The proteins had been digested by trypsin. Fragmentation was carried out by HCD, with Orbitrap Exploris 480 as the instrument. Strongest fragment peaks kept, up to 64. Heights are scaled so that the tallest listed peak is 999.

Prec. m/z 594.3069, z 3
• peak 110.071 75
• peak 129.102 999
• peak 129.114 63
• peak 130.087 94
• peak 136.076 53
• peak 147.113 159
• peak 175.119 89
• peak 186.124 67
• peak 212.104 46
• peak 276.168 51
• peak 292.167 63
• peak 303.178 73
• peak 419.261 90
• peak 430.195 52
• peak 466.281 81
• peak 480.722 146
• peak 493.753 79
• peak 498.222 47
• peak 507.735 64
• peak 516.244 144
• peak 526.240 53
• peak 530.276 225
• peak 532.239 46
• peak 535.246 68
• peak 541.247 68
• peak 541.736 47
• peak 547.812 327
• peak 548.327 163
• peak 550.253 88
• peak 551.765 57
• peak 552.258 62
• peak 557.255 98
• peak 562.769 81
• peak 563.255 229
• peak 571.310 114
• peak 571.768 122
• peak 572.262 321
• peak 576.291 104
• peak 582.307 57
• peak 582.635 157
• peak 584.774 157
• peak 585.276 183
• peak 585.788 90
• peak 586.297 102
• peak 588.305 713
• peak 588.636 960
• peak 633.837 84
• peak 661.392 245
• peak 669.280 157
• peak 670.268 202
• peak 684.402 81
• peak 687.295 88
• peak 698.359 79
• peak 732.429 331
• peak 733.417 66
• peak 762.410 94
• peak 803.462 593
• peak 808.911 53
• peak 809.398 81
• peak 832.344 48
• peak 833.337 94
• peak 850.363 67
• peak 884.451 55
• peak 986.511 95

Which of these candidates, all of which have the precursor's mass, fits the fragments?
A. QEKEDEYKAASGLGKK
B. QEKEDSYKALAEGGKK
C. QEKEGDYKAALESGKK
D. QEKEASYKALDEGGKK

Final answer: C, QEKEGDYKAALESGKK. b and y ions matched: 4 for A, 4 for B, 13 for C and 4 for D.

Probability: 99%
Fragment ions: y1-H2O = 129.102 | precursor-NH3^3 = 588.636 | precursor-H2O^3 = 588.305 | y8 = 803.462 | y7 = 732.429 | y10^2 = 547.812 | b5 = 572.262 | y6 = 661.392 | b6-NH3 = 670.268 | y1 = 147.113 | b6-H2O = 669.280 | b8-H2O^2 = 480.722 | b9-H2O^2 = 516.244 | b7-NH3 = 833.337 | y14^2 = 762.410 | y1-NH3 = 130.087 | y4 = 419.261 | b6 = 687.295 | y12^2 = 633.837 | b15-NH3^2 = 809.398 | y9^2 = 466.281 | y13^2 = 698.359 | b7 = 850.363 | GK internal = 186.124 | YK internal = 292.167 | b10-NH3^2 = 552.258 | b10-H2O^2 = 551.765 | b15-H2O^2 = 808.911 | imm(Y) = 136.076 | KEGD internal = 430.195 | b7-H2O = 832.344 | b4-NH3 = 498.222